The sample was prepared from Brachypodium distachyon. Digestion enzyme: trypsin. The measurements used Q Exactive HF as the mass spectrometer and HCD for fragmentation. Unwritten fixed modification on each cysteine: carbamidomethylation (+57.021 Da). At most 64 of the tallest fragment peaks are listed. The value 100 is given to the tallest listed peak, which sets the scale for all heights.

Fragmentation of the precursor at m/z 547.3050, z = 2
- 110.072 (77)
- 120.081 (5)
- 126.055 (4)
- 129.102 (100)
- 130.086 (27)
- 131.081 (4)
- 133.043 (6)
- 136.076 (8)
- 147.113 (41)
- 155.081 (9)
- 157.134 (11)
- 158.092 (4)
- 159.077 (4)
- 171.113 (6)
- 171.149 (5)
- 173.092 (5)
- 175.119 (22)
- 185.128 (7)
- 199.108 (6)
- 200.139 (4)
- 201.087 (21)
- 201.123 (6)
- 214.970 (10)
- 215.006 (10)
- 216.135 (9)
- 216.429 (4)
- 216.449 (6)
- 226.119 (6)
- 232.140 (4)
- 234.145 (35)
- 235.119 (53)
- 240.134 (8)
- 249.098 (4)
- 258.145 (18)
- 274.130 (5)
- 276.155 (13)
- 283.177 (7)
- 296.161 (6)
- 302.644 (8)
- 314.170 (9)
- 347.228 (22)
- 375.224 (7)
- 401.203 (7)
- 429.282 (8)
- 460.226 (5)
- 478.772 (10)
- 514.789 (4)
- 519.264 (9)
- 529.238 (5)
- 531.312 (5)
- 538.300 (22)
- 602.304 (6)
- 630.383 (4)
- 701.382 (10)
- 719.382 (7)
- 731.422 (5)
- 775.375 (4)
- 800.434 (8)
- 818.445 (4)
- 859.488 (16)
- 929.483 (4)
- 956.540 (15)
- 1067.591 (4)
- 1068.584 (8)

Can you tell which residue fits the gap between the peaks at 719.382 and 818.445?
The peaks are 99.063 apart, matching valine (V) with residue mass 99.068.

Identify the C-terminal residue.
Lysine, K.

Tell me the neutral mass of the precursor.
1092.595 Da = 2 × (m/z − 1.00728).

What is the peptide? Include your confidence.
HPGATVGVVEK
Match probability: 0.99

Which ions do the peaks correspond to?
| m/z | ion |
|---|---|
| 110.07 | immonium H |
| 129.10 | y1-H2O+ |
| 130.09 | y1-NH3+ |
| 147.11 | y1+ |
| 155.08 | int(PG) |
| 173.09 | int(AT) |
| 201.12 | int(TV) |
| 226.12 | int(PGA) |
| 235.12 | b2+ |
| 258.15 | y2-H2O+ |
| 274.13 | b3-H2O+ |
| 276.16 | y2+ |
| 375.22 | y3+ |
| 478.77 | y10++ |
| 531.31 | y5+ |
| 538.30 | parent-H2O++ |
| 602.30 | b7-H2O+ |
| 630.38 | y6+ |
| 719.38 | b8+ |
| 731.42 | y7+ |
| 800.43 | b9-H2O+ |
| 818.45 | b9+ |
| 859.49 | y9+ |
| 929.48 | b10-H2O+ |
| 956.54 | y10+ |

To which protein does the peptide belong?
Uncharacterized protein (LOC100834027, I1I2E8), residues 214 to 224.

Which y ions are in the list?
y1, y2, y3, y5, y6, y7, y9 and y10.

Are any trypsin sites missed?
No missed cleavages.